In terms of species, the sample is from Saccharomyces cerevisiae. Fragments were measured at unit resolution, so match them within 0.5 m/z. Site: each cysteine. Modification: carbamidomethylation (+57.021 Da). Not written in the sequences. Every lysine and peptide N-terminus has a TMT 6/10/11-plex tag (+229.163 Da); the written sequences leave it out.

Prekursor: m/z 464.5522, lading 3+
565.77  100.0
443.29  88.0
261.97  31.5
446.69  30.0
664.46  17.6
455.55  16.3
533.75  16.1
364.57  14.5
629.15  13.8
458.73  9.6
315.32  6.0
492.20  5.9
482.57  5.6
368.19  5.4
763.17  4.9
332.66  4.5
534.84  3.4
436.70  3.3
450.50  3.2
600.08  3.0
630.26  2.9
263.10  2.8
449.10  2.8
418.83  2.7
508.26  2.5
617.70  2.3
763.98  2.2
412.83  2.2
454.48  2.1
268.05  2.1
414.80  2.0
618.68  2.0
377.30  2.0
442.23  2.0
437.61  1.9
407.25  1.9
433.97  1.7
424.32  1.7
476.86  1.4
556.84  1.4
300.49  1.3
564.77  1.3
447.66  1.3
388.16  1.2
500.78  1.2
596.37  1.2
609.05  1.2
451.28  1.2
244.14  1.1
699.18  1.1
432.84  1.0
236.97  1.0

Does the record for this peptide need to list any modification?
Yes. Reportable: oxidation on M3.

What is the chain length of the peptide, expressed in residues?
Its length is 10 residues.

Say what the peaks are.
261.97 = y2, 492.20 = y4, 629.15 = y5, 364.57 = y6²⁺, 664.46 = b4, 763.17 = b5, 450.50 = b6²⁺, 508.26 = b7²⁺, 565.77 = b8²⁺, 458.73 = parent-H2O³⁺, 630.26 = y5 13C, 763.98 = b5 13C

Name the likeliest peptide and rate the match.
SAM(+15.99)EVHDDSR - 0.99

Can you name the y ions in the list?
y2, y4, y5 and y6.

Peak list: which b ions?
b4, b5, b6, b7 and b8.